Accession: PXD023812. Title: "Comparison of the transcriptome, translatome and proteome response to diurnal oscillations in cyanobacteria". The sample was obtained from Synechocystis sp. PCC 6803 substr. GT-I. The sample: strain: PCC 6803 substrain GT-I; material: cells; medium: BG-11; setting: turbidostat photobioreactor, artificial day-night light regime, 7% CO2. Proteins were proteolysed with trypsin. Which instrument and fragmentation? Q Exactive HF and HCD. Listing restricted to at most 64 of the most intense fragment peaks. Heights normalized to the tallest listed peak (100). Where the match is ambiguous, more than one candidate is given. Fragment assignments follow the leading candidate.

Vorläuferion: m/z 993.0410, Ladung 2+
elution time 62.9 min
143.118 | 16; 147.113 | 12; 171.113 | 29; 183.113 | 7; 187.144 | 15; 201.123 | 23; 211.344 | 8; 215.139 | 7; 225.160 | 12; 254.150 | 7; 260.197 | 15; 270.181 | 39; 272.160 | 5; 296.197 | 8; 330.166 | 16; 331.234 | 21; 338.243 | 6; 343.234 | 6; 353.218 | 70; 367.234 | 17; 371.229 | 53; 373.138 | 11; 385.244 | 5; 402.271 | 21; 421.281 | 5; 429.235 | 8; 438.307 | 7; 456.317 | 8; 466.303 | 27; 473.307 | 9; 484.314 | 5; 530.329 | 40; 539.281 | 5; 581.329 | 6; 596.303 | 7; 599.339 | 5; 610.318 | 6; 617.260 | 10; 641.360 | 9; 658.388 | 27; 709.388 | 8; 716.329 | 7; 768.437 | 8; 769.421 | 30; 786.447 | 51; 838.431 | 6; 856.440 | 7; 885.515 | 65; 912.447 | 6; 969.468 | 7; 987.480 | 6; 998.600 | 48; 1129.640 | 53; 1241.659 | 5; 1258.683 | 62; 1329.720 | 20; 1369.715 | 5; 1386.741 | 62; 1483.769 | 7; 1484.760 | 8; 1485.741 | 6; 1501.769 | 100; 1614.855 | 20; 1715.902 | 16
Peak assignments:
147.113	y1 +K
260.197	y2 +L
331.234	y3 +A
402.271	y4 +A
473.307	y5 +A
530.329	y6 +G
658.388	y7 +Q
786.447	y8 +Q
885.515	y9 +V
998.600	y10 +L
1129.640	y11 +M
1258.683	y12 +E
1329.720	y13 +A
1386.741	y14 +G
1501.769	y15 +D
1614.855	y16 +I
1715.902	y17 +T
171.113	b2 +GL
270.181	b3 +V
371.229	b4 +T
484.314	b5 +I
599.339	b6 +D
856.440	b9 +GAE
987.480	b10 +M
385.244	y4-NH3
641.360	y7-NH3
769.421	y8-NH3
1241.659	y12-NH3
1369.715	y14-NH3
1483.769	y15-H2O
353.218	b4-H2O
466.303	b5-H2O
581.329	b6-H2O
709.388	b8-H2O
838.431	b9-H2O
969.468	b10-H2O
143.118	a2
343.234	a4
456.317	a5
183.113	internal-VT-H2O
187.144	internal-TI-CO
201.123	internal-VT
215.139	internal-TI
330.166	internal-TID
373.138	internal-DGAE
429.235	internal-VTID
1484.760	y15-H2O iso1
Shortlist: {"GLVTIDGAEMLVQQGAAALK": "confident"}
Mods: none | Chemical formula: C86H149N23O28S | Error: +0.6 ppm | Explained intensity: 90% | Protein: Shikimate dehydrogenase (NADP(+)) (aroE, P74591) | Position in protein: 247-266 | Organism: Synechocystis sp. | Precursor neutral mass: 1984.067 Da | Order taken from the database: G1-L2